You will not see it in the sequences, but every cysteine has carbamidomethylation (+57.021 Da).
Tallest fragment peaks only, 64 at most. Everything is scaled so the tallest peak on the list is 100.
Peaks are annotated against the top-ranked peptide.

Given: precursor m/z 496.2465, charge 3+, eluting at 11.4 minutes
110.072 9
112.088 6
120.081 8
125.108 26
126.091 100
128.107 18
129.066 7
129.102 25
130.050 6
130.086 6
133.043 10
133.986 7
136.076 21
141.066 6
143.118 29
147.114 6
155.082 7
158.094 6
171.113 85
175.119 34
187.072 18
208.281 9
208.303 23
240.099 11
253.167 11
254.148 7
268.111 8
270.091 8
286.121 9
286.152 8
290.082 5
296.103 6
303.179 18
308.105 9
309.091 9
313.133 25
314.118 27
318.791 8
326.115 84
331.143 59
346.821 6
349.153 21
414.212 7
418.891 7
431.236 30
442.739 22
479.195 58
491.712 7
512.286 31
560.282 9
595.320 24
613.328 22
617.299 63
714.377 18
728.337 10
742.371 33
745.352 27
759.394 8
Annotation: 175.119 -> y1, 303.179 -> y2, 431.236 -> y3, 560.282 -> y4, 617.299 -> y5, 745.352 -> y6, 512.286 -> b4, 613.328 -> b5, 742.371 -> b6, 158.094 -> y1-NH3, 286.152 -> y2-NH3, 414.212 -> y3-NH3, 728.337 -> y6-NH3, 595.320 -> b5-H2O, 128.107 -> a1, 714.377 -> a6, 112.088 -> imm(R-NH3)
Best candidate: (+42.01)-LRAETEQGEQQR
Reliability: 70%

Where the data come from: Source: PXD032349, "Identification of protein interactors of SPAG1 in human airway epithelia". The sample under study is from Homo sapiens. The peptides result from digestion with trypsin. Which instrument and fragmentation? Q Exactive HF and HCD.